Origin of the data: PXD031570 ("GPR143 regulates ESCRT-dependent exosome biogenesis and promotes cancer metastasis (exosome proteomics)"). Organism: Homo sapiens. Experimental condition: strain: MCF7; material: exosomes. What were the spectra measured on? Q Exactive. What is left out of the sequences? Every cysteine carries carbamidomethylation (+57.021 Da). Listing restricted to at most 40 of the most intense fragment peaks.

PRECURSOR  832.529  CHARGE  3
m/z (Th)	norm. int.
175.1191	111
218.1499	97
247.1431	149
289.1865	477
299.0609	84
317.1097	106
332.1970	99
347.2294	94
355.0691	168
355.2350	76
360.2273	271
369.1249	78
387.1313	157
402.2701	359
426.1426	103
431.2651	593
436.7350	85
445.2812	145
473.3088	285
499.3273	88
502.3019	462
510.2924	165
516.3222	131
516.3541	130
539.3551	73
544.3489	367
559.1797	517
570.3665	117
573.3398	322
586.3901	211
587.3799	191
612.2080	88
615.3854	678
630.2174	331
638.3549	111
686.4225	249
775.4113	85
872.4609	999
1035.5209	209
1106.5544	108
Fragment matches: -
Top candidate: unassigned